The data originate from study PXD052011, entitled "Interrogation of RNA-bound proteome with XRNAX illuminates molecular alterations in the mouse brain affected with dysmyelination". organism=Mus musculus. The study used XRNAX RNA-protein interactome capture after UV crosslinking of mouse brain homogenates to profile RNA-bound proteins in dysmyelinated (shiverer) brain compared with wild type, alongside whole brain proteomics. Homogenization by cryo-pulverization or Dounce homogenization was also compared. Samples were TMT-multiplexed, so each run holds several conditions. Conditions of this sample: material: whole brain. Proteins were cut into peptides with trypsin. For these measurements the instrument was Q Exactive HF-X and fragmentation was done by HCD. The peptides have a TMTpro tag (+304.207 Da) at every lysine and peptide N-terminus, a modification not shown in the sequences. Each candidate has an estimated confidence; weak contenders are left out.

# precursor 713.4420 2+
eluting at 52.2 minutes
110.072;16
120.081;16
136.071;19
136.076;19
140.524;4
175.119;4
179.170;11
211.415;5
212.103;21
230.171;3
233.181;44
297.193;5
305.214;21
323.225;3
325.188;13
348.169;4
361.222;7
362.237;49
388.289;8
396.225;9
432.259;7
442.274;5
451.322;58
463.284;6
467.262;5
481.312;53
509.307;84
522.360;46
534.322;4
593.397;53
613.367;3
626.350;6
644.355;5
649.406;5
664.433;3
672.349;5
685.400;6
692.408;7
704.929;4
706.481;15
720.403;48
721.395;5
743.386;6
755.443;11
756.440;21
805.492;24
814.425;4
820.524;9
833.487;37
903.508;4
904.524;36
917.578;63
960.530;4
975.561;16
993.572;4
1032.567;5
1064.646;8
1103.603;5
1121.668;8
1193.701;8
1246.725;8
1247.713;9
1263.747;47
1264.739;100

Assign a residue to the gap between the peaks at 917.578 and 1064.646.
Subtraction gives 147.068, which matches the residue mass of phenylalanine (F) (147.068).

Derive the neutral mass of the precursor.
Take the m/z, subtract 1.00728, multiply what remains by 2, and you get 1424.869 Da.

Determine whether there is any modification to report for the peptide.
No.

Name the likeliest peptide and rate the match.
GFPNIAAK
Confidence: very high, 99%

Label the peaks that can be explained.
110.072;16 [unknown]
120.081;16 [Imm-F]
136.071;19 [unknown]
136.076;19 [unknown]
140.524;4 [unknown]
175.119;4 [unknown]
179.170;11 [unknown]
211.415;5 [unknown]
212.103;21 [internal-PN]
230.171;3 [unknown]
233.181;44 [unknown]
297.193;5 [unknown]
305.214;21 [cleaved tag]
323.225;3 [unknown]
325.188;13 [internal-PNI]
348.169;4 [unknown]
361.222;7 [unknown]
362.237;49 [b1]
388.289;8 [unknown]
396.225;9 [internal-PNIA]
432.259;7 [unknown]
442.274;5 [unknown]
451.322;58 [y1]
463.284;6 [unknown]
467.262;5 [internal-PNIAA]
481.312;53 [a2]
509.307;84 [b2]
522.360;46 [y2]
534.322;4 [unknown]
593.397;53 [y3]
613.367;3 [unknown]
626.350;6 [unknown]
644.355;5 [unknown]
649.406;5 [unknown]
664.433;3 [unknown]
672.349;5 [unknown]
685.400;6 [unknown]
692.408;7 [a4]
704.929;4 [precursor-NH3++]
706.481;15 [y4]
720.403;48 [b4]
721.395;5 [unknown]
743.386;6 [unknown]
755.443;11 [unknown]
756.440;21 [unknown]
805.492;24 [a5]
814.425;4 [unknown]
820.524;9 [y5]
833.487;37 [b5]
903.508;4 [unknown]
904.524;36 [b6]
917.578;63 [y6]
960.530;4 [unknown]
975.561;16 [b7]
993.572;4 [unknown]
1032.567;5 [unknown]
1064.646;8 [y7]
1103.603;5 [unknown]
1121.668;8 [unknown]
1193.701;8 [unknown]
1246.725;8 [unknown]
1247.713;9 [unknown]
1263.747;47 [unknown]
1264.739;100 [unknown]

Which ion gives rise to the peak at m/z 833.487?
The signal at m/z 833.487 corresponds to b5, namely the first 5 residues (GFPNI), charge 1+.